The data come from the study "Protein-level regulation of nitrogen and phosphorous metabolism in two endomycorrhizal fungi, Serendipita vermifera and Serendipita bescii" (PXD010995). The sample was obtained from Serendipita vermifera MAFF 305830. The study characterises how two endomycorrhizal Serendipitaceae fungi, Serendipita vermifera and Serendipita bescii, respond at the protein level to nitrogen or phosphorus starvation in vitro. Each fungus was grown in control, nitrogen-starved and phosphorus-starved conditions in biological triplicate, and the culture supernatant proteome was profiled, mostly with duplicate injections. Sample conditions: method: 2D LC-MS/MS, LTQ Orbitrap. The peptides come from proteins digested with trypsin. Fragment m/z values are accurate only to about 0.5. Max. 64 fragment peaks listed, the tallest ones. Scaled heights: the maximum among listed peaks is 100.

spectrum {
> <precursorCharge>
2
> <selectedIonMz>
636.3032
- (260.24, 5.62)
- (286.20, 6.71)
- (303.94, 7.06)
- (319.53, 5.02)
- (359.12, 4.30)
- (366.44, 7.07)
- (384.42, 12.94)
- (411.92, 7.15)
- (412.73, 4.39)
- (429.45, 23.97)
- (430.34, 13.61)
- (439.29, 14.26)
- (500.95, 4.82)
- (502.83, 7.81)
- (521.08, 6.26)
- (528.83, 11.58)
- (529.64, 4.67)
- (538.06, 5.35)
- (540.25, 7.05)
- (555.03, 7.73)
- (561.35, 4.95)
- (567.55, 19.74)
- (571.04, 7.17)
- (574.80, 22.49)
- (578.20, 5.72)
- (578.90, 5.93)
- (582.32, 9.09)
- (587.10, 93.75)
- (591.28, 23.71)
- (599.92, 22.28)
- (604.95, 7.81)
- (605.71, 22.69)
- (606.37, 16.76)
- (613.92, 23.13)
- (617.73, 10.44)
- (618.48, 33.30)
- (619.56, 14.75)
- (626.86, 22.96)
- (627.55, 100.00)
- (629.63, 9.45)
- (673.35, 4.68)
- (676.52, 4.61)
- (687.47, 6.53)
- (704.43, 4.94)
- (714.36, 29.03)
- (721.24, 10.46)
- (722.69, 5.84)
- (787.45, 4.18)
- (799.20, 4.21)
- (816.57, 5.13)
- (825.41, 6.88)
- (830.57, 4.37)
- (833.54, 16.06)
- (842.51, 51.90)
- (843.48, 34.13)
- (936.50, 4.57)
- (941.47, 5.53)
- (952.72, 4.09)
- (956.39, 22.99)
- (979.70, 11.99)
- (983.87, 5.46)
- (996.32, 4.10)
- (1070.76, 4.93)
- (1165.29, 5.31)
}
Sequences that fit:
  NSNIQ(+0.98)FQYTR: 0.55
  N(+0.98)SNIQFQYTR: 0.20
  NSN(+0.98)IQFQYTR: 0.15
Localization is not certain.
Organism: Serendipita vermifera
Interpreted peaks for the first candidate: y_3+ 439.29, y_4+ 567.55, y_5+ 714.36, y_6+ 843.48, y_7+ 956.39, y_8+ 1070.76, b_4+ 429.45, b_7+ 833.54, b_8+ 996.32, y_6-H2O+ 825.41, b_5-H2O+ 540.25, b_6-H2O+ 687.47, b_7-NH3+ 816.57, precursor-H2O++ 627.55